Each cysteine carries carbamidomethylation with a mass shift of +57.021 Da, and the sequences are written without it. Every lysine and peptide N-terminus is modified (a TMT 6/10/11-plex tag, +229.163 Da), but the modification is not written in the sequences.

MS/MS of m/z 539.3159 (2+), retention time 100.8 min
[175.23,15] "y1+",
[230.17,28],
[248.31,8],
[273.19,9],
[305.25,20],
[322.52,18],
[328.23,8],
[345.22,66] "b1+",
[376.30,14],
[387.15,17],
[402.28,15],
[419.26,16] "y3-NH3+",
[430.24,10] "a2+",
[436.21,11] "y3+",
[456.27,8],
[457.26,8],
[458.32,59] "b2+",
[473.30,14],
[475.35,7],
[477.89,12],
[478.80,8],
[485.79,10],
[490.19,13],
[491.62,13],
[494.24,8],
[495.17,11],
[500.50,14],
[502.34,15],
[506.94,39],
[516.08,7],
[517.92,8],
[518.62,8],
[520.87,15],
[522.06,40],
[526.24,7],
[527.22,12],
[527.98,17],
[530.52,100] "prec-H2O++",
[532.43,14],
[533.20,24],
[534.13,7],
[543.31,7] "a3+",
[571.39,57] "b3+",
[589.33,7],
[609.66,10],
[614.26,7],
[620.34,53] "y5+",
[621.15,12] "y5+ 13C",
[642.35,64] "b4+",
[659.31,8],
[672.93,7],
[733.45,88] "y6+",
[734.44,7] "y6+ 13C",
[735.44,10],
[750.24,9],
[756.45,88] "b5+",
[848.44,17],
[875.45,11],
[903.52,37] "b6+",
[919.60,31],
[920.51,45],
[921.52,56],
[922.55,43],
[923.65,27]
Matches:
  DLLANFR (confident)
Modifications: only the fixed ones; Molecular formula: C46[13C]4H81N12[15N]O13; Calculated monoisotopic mass: 1076.6181 Da; Matched intensity: 47%; Bonds covered: 6 of 6; Protein: Zinc finger protein (PAPYR_435, A0ABQ8UVP6); Residues: 890-896; Order not shown by the fragments: none

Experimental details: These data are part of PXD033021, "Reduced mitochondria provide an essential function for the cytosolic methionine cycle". The biological material was derived from Paratrimastix pyriformis. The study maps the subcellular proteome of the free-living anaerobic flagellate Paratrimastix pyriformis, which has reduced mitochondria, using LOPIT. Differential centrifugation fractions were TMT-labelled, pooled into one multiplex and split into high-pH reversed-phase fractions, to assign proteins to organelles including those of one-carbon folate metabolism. Conditions of this sample: material: cells; tmt channels: differential centrifugation subcellular fractions (LOPIT). Digestion of the proteins employed trypsin. Run on Orbitrap Fusion, fragmented with CID. The fragment scans are low resolution (about ±0.5 m/z).